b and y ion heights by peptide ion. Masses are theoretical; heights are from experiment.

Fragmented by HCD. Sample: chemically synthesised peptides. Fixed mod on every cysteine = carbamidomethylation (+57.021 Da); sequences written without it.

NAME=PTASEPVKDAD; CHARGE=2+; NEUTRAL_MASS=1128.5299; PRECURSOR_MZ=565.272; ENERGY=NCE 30
Peak,m/e,intensity,Annotation
1,644.325,100,y6
2,199.108,62,b2
3,931.437,62,y9
4,448.204,42,y4
5,463.235,40,b9++
6,1032.484,40,y10
7,486.219,38,b5
8,498.753,33,b10++
9,860.400,33,y8
10,270.145,21,b3
11,357.177,15,b4
12,682.341,13,b7
13,773.368,10,y7
14,134.045,8,y1
15,205.082,6,y2
16,320.109,6,y3
17,547.272,6,y5
18,583.272,6,b6
19,810.436,6,b8
20,925.463,4,b9
21,996.500,4,b10
22,322.666,2,y6++

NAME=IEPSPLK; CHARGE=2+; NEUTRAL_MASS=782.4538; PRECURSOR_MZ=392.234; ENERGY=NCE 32
Peak,m/e,intensity,Annotation
1,357.250,100,y3
2,541.334,76,y5
3,147.113,46,y1
4,243.134,36,b2
5,444.282,32,y4
6,271.171,18,y5++
7,260.197,17,y2
8,670.377,7,y6

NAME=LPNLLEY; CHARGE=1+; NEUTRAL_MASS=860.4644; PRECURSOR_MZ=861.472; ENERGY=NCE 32
Peak,m/e,intensity,Annotation
1,325.187,100,b3
2,438.271,77,b4
3,551.355,15,b5
4,680.398,14,b6
5,211.144,11,b2
6,748.388,10,y6
7,311.124,2,y2

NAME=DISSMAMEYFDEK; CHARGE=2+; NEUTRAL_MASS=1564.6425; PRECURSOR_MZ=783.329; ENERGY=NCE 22
Peak,m/e,intensity,Annotation
1,1032.434,100,y8
2,961.397,65,y7
3,1337.539,63,y11
4,229.118,46,b2
5,830.357,39,y6
6,701.314,34,y5
7,1163.475,31,y9
8,1250.507,29,y10
9,669.273,28,y11++
10,605.260,26,b6
11,538.251,21,y4
12,391.182,19,y3
13,316.150,17,b3
14,534.223,10,b5
15,865.343,10,b8
16,403.182,9,b4
17,736.300,9,b7
18,582.241,8,y9++
19,1028.406,8,b9
20,276.155,7,y2
21,147.113,5,y1
22,1175.475,4,b10
23,625.757,3,y10++
24,725.815,2,y12++

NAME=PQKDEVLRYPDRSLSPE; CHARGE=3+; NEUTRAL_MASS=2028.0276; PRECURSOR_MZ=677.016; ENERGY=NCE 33
Peak,m/e,intensity,Annotation
1,902.465,100,y15++
2,838.418,49,y14++
3,966.495,43,y16++
4,780.904,37,y13++
5,245.113,32,y2
6,226.119,30,b2
7,148.060,16,y1
8,716.383,16,y12++
9,688.362,14,y6
10,671.344,11,b11++
11,900.442,10,y8
12,666.849,6,y11++
13,1063.505,6,y9
14,332.145,5,y3
15,892.968,4,b15++
16,610.307,3,y10++
17,354.214,2,b3
18,469.241,2,b4
19,483.772,1,b8++
20,598.283,1,b5

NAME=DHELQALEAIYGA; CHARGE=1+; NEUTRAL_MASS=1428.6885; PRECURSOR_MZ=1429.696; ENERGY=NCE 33
Peak,m/e,intensity,Annotation
1,694.315,100,b6
2,1007.479,73,b9
3,382.136,69,b3
4,623.278,65,b5
5,936.442,57,b8
6,807.400,50,b7
7,495.220,46,b4
8,253.093,33,b2
9,1120.563,22,b10
10,1283.627,4,b11
11,310.140,2,y3
12,1340.648,2,b12

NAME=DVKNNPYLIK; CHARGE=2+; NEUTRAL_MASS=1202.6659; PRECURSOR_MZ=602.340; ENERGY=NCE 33
Peak,m/e,intensity,Annotation
1,495.293,100,y8++
2,861.483,84,y7
3,147.113,82,y1
4,544.827,57,y9++
5,260.197,55,y2
6,633.397,45,y5
7,571.283,30,b5
8,989.578,29,y8
9,747.440,28,y6
10,944.484,23,b8
11,373.281,19,y3
12,831.400,19,b7
13,457.241,14,b4
14,334.672,13,b6++
15,416.203,10,b7++
16,215.103,8,b2
17,1057.568,7,b9
18,472.745,6,b8++
19,536.344,6,y4
20,343.198,4,b3
21,668.336,4,b6
22,529.287,1,b9++